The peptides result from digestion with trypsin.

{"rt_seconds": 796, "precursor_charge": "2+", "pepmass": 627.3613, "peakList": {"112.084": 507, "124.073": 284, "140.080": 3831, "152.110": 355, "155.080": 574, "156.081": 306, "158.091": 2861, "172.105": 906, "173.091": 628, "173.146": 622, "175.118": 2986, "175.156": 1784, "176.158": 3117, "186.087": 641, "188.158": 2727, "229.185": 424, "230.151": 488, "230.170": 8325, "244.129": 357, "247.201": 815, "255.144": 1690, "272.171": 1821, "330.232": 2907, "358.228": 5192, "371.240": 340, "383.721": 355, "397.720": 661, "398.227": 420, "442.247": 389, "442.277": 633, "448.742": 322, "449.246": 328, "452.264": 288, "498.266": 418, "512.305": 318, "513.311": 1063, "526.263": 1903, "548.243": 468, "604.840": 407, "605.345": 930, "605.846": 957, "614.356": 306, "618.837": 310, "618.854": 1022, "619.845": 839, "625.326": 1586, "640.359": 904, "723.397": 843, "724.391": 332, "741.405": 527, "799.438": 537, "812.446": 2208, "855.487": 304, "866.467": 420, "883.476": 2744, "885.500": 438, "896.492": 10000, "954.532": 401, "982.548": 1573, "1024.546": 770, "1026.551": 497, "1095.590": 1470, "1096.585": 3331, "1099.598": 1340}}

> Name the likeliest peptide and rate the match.
(tmt)-QPGQTAAVPR, 0.99

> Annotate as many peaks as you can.
155.080  internal PG
158.091  y1-NH3
173.091  internal TA
175.118  y1
186.087  internal GQ
230.170  whole tag
244.129  internal TAA
255.144  y2-NH3
272.171  y2
330.232  a1
358.228  b1
371.240  y3
442.277  y4
512.305  b3
513.311  y5
526.263  internal PGQTAA
614.356  y6
640.359  b4
723.397  b5-H2O
741.405  b5
799.438  y8
812.446  b6
855.487  a7
883.476  b7
896.492  y9
982.548  b8